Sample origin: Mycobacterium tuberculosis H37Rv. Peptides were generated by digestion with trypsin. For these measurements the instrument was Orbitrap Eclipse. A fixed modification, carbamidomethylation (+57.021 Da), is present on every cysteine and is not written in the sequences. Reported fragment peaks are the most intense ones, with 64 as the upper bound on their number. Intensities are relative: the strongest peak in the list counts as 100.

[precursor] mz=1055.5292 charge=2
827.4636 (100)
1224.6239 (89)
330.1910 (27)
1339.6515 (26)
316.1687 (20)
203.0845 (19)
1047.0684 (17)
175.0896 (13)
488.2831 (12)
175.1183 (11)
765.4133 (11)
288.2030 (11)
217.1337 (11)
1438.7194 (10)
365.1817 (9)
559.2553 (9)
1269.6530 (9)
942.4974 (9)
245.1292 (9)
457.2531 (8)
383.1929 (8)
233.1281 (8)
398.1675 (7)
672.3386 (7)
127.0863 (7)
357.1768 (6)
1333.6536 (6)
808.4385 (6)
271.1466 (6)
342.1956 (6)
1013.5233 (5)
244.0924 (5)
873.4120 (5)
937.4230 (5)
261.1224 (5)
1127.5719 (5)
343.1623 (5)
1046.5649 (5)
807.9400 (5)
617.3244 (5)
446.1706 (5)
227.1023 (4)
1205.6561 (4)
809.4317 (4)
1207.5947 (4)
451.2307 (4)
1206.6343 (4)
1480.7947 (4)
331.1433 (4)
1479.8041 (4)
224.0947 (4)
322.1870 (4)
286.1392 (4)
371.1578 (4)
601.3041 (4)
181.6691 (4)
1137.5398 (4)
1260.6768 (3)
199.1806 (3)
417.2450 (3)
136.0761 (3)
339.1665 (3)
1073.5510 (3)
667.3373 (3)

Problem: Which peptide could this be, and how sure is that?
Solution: AMILDGAVDPNADPIEAELR, probability 0.99

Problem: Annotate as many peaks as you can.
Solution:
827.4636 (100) y7
1224.6239 (89) y11
330.1910 (27) ?
1339.6515 (26) y12
316.1687 (20) b3
203.0845 (19) b2
1047.0684 (17) ?
175.0896 (13) a2
488.2831 (12) y4
175.1183 (11) y1
765.4133 (11) ?
288.2030 (11) y2
217.1337 (11) ?
1438.7194 (10) y13
365.1817 (9) ?
559.2553 (9) ?
1269.6530 (9) ?
942.4974 (9) y8
245.1292 (9) ?
457.2531 (8) ?
383.1929 (8) int. AVDP
233.1281 (8) ?
398.1675 (7) int. DPNA
672.3386 (7) b7
127.0863 (7) ?
357.1768 (6) int. LDGA
1333.6536 (6) ?
808.4385 (6) ?
271.1466 (6) ?
342.1956 (6) ?
1013.5233 (5) y9
244.0924 (5) int. DGA
873.4120 (5) ?
937.4230 (5) ?
261.1224 (5) ?
1127.5719 (5) y10
343.1623 (5) int. DGAV
1046.5649 (5) ?
807.9400 (5) ?
617.3244 (5) y5
446.1706 (5) ?
227.1023 (4) ?
1205.6561 (4) ?
809.4317 (4) ?
1207.5947 (4) y11-NH3
451.2307 (4) ?
1206.6343 (4) ?
1480.7947 (4) ?
331.1433 (4) ?
1479.8041 (4) ?
224.0947 (4) ?
322.1870 (4) ?
286.1392 (4) int. LDG
371.1578 (4) ?
601.3041 (4) b6
181.6691 (4) ?
1137.5398 (4) ?
1260.6768 (3) ?
199.1806 (3) ?
417.2450 (3) y3
136.0761 (3) ?
339.1665 (3) ?
1073.5510 (3) ?
667.3373 (3) ?

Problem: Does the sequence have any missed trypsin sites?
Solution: Zero missed sites.